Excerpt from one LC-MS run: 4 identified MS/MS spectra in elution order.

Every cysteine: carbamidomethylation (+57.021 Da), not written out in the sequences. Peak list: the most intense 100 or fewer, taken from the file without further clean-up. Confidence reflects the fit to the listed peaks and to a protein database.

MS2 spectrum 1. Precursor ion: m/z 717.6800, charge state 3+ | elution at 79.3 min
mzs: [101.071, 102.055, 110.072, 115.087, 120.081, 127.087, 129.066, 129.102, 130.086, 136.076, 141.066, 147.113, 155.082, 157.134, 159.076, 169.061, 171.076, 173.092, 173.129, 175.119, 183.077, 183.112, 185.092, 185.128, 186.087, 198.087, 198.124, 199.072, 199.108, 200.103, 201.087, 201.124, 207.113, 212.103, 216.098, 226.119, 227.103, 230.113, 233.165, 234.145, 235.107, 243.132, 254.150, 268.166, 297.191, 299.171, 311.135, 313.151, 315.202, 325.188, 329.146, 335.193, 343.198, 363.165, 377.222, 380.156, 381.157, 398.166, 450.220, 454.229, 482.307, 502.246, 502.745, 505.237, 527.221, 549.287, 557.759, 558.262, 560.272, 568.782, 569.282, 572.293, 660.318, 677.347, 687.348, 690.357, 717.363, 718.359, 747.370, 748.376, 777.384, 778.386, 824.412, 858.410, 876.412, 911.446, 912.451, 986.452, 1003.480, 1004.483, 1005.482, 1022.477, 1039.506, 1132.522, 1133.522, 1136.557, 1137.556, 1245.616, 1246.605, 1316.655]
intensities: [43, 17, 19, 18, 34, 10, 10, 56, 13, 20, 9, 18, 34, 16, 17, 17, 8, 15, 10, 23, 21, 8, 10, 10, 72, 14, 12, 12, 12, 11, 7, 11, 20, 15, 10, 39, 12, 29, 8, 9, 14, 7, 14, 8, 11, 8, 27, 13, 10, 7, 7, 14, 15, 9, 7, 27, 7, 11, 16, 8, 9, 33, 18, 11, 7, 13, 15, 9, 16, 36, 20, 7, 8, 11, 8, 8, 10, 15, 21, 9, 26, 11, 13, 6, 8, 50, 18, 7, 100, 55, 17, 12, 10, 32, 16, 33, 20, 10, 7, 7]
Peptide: EAQSFISAAIEPESGKSNER isolated at M+1
Confidence: probable, 90%
Modified residues: none | Formula: C90H144N26O35 | Intensity explained: 41% | Taxon: Homo sapiens
Peak annotations:
* 175.119 = y1
* 505.237 = y4
* 690.357 = y6
* 777.384 = y7
* 1003.480 = y9
* 502.246 = y9^2+
* 1132.522 = y10
* 1245.616 = y11
* 1316.655 = y12
* 911.446 = y17^2+
* 201.087 = b2
* 329.146 = b3
* 986.452 = y9-17
* 557.759 = y10-18^2+
* 183.077 = b2-18
* 311.135 = b3-18
* 398.166 = b4-18
* 858.410 = b17-17^2+
* 102.055 = a1
* 173.092 = a2
* 212.103 = internal SAA-18
* 230.113 = internal SAA
* 343.198 = internal ISAA
* 363.165 = internal QSF
* 101.071 = Imm-Q
* 120.081 = Imm-F
* 502.745 = y9^2+ isotope
* 558.262 = y10-18^2+ isotope
* 778.386 = y7 isotope
* 1004.483 = y9 isotope
* 1005.482 = y9 2nd isotope
* 1133.522 = y10 isotope

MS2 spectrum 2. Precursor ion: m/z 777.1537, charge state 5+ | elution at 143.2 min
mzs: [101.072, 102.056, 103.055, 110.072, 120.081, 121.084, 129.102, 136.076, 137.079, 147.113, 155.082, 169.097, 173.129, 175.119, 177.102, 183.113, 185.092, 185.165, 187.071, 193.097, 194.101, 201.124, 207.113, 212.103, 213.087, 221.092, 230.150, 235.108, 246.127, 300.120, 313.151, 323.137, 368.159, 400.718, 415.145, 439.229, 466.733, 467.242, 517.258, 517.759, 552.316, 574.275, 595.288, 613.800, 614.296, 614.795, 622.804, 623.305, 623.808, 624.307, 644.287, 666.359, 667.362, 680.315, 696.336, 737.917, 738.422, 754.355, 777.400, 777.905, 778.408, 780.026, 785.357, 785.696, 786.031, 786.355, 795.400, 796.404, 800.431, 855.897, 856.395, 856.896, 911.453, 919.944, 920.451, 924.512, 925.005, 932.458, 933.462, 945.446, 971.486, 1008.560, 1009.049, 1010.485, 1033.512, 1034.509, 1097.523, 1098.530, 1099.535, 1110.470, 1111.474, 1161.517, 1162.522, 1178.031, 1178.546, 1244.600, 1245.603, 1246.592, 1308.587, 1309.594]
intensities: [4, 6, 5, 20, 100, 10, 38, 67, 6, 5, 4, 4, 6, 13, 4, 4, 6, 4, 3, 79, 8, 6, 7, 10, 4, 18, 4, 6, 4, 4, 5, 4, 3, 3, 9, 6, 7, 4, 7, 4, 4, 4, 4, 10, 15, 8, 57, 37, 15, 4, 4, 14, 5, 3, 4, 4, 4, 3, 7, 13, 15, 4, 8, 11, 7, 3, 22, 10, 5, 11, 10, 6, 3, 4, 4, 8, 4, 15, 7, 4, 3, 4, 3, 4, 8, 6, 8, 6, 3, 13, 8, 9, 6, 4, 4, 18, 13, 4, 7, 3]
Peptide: GYFSEEM[+15.9949]NRVLADPSDDTKGFFDPNTHENLTYR
Confidence: secure, 99%
Modified residues: oxidation on M7 | Formula: C169H245N45O59S | Error: +1.2 ppm | Intensity explained: 73% | Taxon: Homo sapiens
Peak annotations:
* 175.119 = y1
* 439.229 = y3
* 552.316 = y4
* 666.359 = y5
* 795.400 = y6
* 932.458 = y7
* 466.733 = y7^2+
* 1033.512 = y8
* 517.258 = y8^2+
* 574.275 = y9^2+
* 1244.600 = y10
* 622.804 = y10^2+
* 680.315 = y11^2+
* 855.897 = y14^2+
* 919.944 = y15^2+
* 785.357 = y20^3+
* 221.092 = b2
* 368.159 = b3
* 613.800 = y10-18^2+
* 614.296 = y10-17^2+
* 193.097 = a2
* 185.092 = internal PS
* 187.071 = internal AD
* 207.113 = internal FS-28
* 212.103 = internal PN
* 213.087 = internal DP
* 230.150 = internal TK
* 235.108 = internal FS
* 300.120 = internal DPS
* 313.151 = internal PNT
* 415.145 = internal DPSD
* 644.287 = internal PSDDTK
* 102.056 = Imm-E
* 110.072 = Imm-H
* 120.081 = Imm-F
* 136.076 = Imm-Y
* 121.084 = Imm-F isotope
* 137.079 = Imm-Y isotope
* 194.101 = a2 isotope
* 517.759 = y8^2+ isotope
* 614.795 = y10-17^2+ isotope
* 623.305 = y10^2+ isotope
* 623.808 = y10^2+ 2nd isotope
* 624.307 = y10^2+ 3rd isotope
* 667.362 = y5 isotope
* 785.696 = y20^3+ isotope
* 786.031 = y20^3+ 2nd isotope
* 796.404 = y6 isotope
* 856.395 = y14^2+ isotope
* 856.896 = y14^2+ 2nd isotope
* 920.451 = y15^2+ isotope
* 933.462 = y7 isotope
* 1034.509 = y8 isotope
* 1245.603 = y10 isotope

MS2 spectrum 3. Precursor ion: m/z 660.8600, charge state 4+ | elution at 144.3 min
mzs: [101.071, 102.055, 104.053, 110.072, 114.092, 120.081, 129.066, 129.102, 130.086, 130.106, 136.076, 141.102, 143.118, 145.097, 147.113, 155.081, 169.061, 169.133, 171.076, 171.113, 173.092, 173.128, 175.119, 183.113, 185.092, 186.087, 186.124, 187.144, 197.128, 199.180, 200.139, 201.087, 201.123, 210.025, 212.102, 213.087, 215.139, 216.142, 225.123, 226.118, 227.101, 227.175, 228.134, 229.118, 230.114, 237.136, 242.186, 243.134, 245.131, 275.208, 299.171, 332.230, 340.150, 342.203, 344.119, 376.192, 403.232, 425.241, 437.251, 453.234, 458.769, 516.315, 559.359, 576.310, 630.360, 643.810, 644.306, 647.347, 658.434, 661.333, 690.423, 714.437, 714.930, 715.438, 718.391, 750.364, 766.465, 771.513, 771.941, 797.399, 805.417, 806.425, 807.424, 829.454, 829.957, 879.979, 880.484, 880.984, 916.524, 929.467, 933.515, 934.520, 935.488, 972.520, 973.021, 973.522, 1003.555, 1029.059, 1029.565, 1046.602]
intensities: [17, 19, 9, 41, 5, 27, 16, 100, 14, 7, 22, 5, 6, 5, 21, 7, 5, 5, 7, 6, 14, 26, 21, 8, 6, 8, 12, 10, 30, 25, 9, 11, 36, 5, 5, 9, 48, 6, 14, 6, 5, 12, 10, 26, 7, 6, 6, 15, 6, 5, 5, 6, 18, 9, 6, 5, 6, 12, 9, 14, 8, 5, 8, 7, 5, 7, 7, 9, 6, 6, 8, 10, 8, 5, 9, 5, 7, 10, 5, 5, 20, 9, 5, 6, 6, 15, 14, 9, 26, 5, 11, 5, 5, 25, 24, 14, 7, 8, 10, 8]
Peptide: EIDLLLGQTDDTRYHVLVNLGKK
Confidence: probable, 90%
Modified residues: none | Formula: C117H194N32O37 | Error: -6.6 ppm | Intensity explained: 44% | Taxon: Homo sapiens
Peak annotations:
* 147.113 = y1
* 275.208 = y2
* 332.230 = y3
* 559.359 = y5
* 771.513 = y7
* 771.941 = y13^2+
* 829.454 = y14^2+
* 879.979 = y15^2+
* 972.520 = y17^2+
* 1029.059 = y18^2+
* 243.134 = b2
* 129.102 = y1-18
* 130.086 = y1-17
* 225.123 = b2-18
* 340.150 = b3-18
* 453.234 = b4-18
* 102.055 = a1
* 215.139 = a2
* 299.171 = internal LGQ
* 342.203 = internal IDL
* 101.071 = Imm-Q
* 110.072 = Imm-H
* 136.076 = Imm-Y
* 130.106 = y1-18 isotope
* 216.142 = a2 isotope
* 829.957 = y14^2+ isotope
* 880.484 = y15^2+ isotope
* 880.984 = y15^2+ 2nd isotope
* 973.021 = y17^2+ isotope
* 973.522 = y17^2+ 2nd isotope
* 1029.565 = y18^2+ isotope

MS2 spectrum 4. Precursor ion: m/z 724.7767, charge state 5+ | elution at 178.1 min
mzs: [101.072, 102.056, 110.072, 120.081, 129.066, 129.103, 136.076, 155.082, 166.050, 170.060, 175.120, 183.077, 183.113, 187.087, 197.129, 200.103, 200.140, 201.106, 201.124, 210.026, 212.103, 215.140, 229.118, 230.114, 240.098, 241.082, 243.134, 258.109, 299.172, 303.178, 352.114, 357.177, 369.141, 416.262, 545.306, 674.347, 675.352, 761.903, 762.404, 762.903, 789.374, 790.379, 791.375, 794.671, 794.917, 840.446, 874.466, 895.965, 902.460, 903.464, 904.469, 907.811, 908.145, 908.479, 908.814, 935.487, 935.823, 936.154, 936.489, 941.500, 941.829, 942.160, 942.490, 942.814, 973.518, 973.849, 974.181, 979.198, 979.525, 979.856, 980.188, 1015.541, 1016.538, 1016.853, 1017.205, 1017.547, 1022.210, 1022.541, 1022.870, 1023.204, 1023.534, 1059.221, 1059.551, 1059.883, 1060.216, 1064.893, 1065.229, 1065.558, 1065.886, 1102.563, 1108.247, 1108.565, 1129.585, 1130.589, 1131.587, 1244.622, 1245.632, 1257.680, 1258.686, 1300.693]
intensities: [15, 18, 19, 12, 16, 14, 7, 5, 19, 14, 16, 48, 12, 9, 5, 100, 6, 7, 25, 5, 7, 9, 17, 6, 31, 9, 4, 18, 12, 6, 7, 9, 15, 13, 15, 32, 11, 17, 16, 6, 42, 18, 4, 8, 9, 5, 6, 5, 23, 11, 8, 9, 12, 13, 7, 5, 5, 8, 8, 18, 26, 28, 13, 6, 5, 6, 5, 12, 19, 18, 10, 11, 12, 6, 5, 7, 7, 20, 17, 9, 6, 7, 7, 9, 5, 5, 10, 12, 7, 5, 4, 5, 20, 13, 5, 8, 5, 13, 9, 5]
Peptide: AQVEQELTTLRLQLEETDHQKNLLDEELQR
Confidence: secure, 99%
Modified residues: none | Formula: C153H255N45O56 | Error: -0.5 ppm | Intensity explained: 70% | Taxon: Homo sapiens
Peak annotations:
* 175.120 = y1
* 303.178 = y2
* 416.262 = y3
* 545.306 = y4
* 674.347 = y5
* 789.374 = y6
* 902.460 = y7
* 1015.541 = y8
* 1129.585 = y9
* 1257.680 = y10
* 761.903 = y12^2+
* 907.811 = y22^3+
* 979.198 = y24^3+
* 1022.210 = y25^3+
* 1064.893 = y26^3+
* 200.103 = b2
* 299.172 = b3
* 941.500 = b16^2+
* 183.077 = b2-17
* 197.129 = internal LT-18
* 201.124 = internal VE-28
* 215.140 = internal LT
* 229.118 = internal VE
* 230.114 = internal EQ-28
* 240.098 = internal EQ-18
* 243.134 = internal EL
* 258.109 = internal EQ
* 357.177 = internal QVE
* 101.072 = Imm-Q
* 102.056 = Imm-E
* 110.072 = Imm-H
* 201.106 = b2 isotope
* 675.352 = y5 isotope
* 762.404 = y12^2+ isotope
* 762.903 = y12^2+ 2nd isotope
* 790.379 = y6 isotope
* 791.375 = y6 2nd isotope
* 903.464 = y7 isotope
* 904.469 = y7 2nd isotope
* 908.145 = y22^3+ isotope
* 908.479 = y22^3+ 2nd isotope
* 908.814 = y22^3+ 3rd isotope
* 979.525 = y24^3+ isotope
* 979.856 = y24^3+ 2nd isotope
* 980.188 = y24^3+ 3rd isotope
* 1016.538 = y8 isotope
* 1017.547 = y8 2nd isotope
* 1022.541 = y25^3+ isotope
* 1022.870 = y25^3+ 2nd isotope
* 1023.204 = y25^3+ 3rd isotope
* 1065.229 = y26^3+ isotope
* 1065.558 = y26^3+ 2nd isotope
* 1065.886 = y26^3+ 3rd isotope
* 1130.589 = y9 isotope
* 1131.587 = y9 2nd isotope
* 1258.686 = y10 isotope

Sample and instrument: The sample was sourced from Homo sapiens. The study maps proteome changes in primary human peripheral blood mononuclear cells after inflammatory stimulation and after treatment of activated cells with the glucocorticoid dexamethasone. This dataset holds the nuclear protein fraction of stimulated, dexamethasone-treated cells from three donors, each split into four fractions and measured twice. Experimental condition: material: peripheral blood mononuclear cells; treatment: inflammatory stimulation plus dexamethasone; extract: nuclear proteins; method: Q Exactive LC-MS/MS. The digest was prepared with trypsin. How were the ions fragmented? By HCD.